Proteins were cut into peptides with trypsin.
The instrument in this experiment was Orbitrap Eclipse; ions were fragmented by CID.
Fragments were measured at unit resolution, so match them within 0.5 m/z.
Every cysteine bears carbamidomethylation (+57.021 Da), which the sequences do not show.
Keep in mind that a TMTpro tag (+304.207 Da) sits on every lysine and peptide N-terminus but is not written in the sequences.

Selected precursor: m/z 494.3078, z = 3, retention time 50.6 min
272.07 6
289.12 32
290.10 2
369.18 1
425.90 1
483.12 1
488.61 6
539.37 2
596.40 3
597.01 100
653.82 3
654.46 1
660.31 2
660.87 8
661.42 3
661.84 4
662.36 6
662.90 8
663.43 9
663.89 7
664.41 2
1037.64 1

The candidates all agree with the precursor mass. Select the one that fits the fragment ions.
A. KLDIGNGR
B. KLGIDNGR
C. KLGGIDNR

Choice C, KLGGIDNR. Count of matched b and y ions: 5 for A, 3 for B and 7 for C.

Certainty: 99%
Peak identities:
| m/z | ion |
|---|---|
| 272.07 | y2-17 |
| 289.12 | y2 |
| 488.61 | prec-18(3+) |
| 597.01 | b6(2+) |
| 653.82 | b7(2+) |